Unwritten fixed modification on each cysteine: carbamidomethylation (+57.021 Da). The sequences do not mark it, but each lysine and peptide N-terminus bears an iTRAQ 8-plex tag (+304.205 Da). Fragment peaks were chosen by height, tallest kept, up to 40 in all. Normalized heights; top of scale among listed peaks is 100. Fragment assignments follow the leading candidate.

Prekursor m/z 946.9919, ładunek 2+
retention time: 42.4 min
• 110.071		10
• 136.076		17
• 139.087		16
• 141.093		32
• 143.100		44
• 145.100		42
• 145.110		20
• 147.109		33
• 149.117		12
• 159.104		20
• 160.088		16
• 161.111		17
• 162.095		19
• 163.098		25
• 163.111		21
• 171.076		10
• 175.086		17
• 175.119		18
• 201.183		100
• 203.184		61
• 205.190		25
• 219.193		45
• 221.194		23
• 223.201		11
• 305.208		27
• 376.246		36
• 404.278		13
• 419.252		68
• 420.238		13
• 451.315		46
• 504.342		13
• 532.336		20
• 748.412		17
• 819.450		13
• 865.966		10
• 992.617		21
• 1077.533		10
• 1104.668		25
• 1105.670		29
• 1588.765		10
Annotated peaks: 451.315 [y1 +K], 419.252 [b1 +N], 532.336 [b2 +I], 748.412 [b4 +SE], 819.450 [b5 +A], 1077.533 [b7 +EE], 504.342 [a2], 136.076 [immonium Y]
Putative peptide: NISEAEEW(ox)YK
ID confidence: fair, 75%
Next best: none
Observed mass: 1891.969 Da

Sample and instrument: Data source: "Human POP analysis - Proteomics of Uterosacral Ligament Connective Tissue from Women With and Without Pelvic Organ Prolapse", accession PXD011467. The sample derives from Homo sapiens. Sample details: material: uterosacral ligament connective tissue. enzyme=trypsin. These spectra were measured on Q Exactive.